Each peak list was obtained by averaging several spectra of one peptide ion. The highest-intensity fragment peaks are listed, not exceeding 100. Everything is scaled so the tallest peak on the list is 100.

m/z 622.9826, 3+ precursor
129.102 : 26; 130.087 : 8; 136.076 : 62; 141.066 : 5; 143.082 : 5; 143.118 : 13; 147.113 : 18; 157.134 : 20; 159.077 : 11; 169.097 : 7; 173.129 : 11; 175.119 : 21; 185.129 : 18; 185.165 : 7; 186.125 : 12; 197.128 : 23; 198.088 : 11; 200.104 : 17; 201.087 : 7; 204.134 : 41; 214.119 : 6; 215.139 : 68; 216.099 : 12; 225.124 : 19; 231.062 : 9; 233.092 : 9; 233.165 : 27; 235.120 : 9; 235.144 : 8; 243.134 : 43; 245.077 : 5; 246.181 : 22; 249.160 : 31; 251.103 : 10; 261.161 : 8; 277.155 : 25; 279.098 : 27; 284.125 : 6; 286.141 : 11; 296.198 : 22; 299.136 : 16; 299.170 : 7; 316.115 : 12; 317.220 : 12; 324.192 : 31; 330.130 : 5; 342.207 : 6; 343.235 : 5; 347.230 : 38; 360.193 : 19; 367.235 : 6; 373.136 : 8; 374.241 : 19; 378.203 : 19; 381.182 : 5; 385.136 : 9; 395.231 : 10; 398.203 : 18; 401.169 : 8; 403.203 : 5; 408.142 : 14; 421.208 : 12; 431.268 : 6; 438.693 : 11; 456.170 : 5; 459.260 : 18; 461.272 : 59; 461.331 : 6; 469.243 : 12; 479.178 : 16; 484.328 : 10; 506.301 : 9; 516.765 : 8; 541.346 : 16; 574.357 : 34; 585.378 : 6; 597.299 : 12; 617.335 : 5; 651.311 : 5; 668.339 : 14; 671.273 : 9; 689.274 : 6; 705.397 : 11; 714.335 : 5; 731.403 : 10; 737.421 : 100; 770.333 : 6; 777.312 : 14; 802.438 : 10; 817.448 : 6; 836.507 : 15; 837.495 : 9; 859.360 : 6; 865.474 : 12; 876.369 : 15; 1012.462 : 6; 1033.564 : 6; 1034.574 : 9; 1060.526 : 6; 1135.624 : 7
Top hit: ELVADDATN[+0.9840]TVYISGIGK
Estimated confidence: very high
Modified residues: deamidation on N9 | Elemental formula: C81H131N19O31 | Explained intensity: 40% | Bond coverage: 10 of 17 | Source protein: Uncharacterized protein YncE (yncE, P76116) | Species: Escherichia coli | Order not shown by the fragments: E1-L2, A4-A7, T8-V11
Ion assignments: y1+ +K 147.113, y2+ +G 204.134, y3+ +I 317.220, y4+ +G 374.241, y5+ +S 461.272, y6+ +I 574.357, y7+ +Y 737.421, b2+ +EL 243.134, b3+ +V 342.207, b7+ 714.335, y1-H2O+ 129.102, y1-NH3+ 130.087, y2-H2O+ 186.125, b2-H2O+ 225.124, b3-H2O+ 324.192, b4-H2O+ 395.231, a2+ 215.139, internal VAD 286.141, internal ADDA 373.136, internal VADD 401.169, internal YISG 421.208, immonium Y 136.076

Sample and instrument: Biological source: Escherichia coli. The data were collected using HCD fragmentation.